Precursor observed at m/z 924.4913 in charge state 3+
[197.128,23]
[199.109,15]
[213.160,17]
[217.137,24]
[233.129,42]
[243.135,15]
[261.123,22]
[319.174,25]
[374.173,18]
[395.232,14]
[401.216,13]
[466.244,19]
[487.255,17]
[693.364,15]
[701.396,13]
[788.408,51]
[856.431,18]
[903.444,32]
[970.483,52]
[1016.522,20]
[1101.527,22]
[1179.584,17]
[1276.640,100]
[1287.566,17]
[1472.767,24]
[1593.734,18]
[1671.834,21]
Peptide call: MLEILTPGFVPTPVPYLDGWELQR
How sure: very likely
Elemental formula: C131H199N29O35S
Calculated monoisotopic mass: 2770.4404 Da
Precursor error: +4.2 ppm
Termini: one end was not made by the enzyme
Peaks accounted for: [(197.128, "int(VP)"), (199.109, "int(TP)"), (217.137, "a2"), (233.129, "int(PY-CO)"), (243.135, "int(LE)"), (261.123, "int(PY)"), (374.173, "b3"), (395.232, "int(VPTP)"), (487.255, "b4"), (701.396, "b6"), (788.408, "y6"), (903.444, "y7"), (1016.522, "y8"), (1179.584, "y9"), (1276.640, "y10"), (1472.767, "y12")]

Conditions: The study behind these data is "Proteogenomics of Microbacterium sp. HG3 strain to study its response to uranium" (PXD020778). Sample origin: Microbacterium sp. The sample: strain: HG3. Protein digestion was performed with trypsin. The instrument used was Q Exactive HF.